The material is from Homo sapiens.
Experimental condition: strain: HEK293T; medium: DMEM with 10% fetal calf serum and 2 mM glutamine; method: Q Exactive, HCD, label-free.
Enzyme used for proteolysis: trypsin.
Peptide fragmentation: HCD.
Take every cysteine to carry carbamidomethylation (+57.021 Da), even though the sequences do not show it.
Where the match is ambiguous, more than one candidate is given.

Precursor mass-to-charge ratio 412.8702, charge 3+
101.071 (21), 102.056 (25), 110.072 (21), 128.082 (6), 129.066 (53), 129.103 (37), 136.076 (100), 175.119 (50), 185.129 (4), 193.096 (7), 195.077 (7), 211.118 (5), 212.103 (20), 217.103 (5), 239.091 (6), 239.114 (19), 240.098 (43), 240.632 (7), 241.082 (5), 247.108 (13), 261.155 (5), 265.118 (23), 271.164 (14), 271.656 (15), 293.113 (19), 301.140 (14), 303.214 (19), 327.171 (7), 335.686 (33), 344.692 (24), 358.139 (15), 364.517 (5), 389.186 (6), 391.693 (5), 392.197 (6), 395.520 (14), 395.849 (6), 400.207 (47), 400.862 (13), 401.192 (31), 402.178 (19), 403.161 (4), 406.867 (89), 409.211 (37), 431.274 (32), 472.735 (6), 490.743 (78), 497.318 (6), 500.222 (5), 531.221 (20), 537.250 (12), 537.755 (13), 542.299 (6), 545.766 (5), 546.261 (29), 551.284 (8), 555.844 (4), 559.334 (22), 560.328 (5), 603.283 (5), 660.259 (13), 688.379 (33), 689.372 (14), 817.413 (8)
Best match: QQYEEQQKR
How sure: 99%
Next best: -
Elemental formula: C51H81N17O19
Calculated mass: 1235.5895 Da
Bonds covered: 7 of 8
Species: Homo sapiens
Observed mass: 1235.589 Da
Fragment annotation: 175.119 y1; 303.214 y2; 431.274 y3; 559.334 y4; 688.379 y5; 344.692 y5^2; 817.413 y6; 409.211 y6^2; 490.743 y7^2; 542.299 y4-NH3; 271.656 y4-NH3^2; 335.686 y5-H2O^2; 400.207 y6-H2O^2; 545.766 y8-H2O^2; 546.261 y8-NH3^2; 239.114 b2-H2O; 240.098 b2-NH3; 402.178 b3-H2O; 403.161 b3-NH3; 531.221 b4-H2O; 660.259 b5-H2O; 101.071 a1; 392.197 a3; 406.867 precursor-H2O^3; 265.118 YE-CO internal; 293.113 YE internal; 102.056 imm E; 136.076 imm Y